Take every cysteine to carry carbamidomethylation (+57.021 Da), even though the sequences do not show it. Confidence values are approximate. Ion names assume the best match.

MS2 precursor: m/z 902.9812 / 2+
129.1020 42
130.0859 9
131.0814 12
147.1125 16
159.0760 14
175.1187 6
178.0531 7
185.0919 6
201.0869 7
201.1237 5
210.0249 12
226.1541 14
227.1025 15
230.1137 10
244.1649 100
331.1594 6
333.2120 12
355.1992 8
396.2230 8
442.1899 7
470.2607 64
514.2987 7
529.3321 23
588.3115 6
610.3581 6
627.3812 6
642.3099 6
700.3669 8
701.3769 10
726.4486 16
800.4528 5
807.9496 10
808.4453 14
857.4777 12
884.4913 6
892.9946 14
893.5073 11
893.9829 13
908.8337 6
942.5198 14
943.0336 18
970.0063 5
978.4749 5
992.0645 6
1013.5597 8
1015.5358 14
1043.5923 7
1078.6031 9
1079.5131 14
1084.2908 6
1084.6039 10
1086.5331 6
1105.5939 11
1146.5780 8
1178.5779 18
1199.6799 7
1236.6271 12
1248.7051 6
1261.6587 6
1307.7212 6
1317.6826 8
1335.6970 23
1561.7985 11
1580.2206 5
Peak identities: 147.1125 [y1 +K]; 244.1649 [y2 +P]; 470.2607 [y4 +PE]; 700.3669 [y6 +MV]; 1079.5131 [y9 +TYD]; 1178.5779 [y10 +V]; 514.2987 [b5]; 627.3812 [b6 +L]; 726.4486 [b7 +V]; 1105.5939 [b10 +TYD]; 1236.6271 [b11 +M]; 1335.6970 [b12 +V]; 1561.7985 [b14 +PE]; 129.1020 [y1-H2O]; 130.0859 [y1-NH3]; 226.1541 [y2-H2O]; 355.1992 [y3-H2O]; 396.2230 [b4-NH3]; 610.3581 [b6-NH3]; 1317.6826 [b12-H2O]; 893.9829 [parent-H2O^2]; 201.1237 [int VT]; 227.1025 [int PE]
Shortlist:
* KGINTLVTYDMVPEPK (99%)
PTMs: none
Precursor mass error: +2.1 ppm
Matched intensity: 54%
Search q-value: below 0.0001

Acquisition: Organisms in this study: Homo sapiens and Mus musculus. The proteins underwent trypsin digestion. The peptides were measured on Q Exactive.